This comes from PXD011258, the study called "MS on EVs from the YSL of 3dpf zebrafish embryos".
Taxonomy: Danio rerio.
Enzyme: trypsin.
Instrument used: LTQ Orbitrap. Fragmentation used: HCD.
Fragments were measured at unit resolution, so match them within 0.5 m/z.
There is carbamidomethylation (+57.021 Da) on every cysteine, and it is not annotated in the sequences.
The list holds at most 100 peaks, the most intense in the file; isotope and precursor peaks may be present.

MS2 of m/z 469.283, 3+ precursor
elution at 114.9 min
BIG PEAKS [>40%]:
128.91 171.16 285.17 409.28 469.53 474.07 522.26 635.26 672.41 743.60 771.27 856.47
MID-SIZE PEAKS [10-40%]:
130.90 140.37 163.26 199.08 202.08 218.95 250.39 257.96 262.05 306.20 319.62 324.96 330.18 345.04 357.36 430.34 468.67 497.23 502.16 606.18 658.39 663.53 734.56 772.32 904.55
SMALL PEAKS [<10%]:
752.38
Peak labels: 128.91: a1, 409.28: y3, 502.16: b4, 522.26: y4, 635.26: y5, 672.41: b6, 734.56: y6, 771.27: b7, 772.32: b7 iso1, 904.55: y8
Candidates, best first:
* RMTIIGVILSFR - 90%
Theoretical neutral mass: 1404.8275 Da
Measured neutral mass: 1404.827 Da
Stretches of unproven order: R1-I4, I5-G6, S10-R12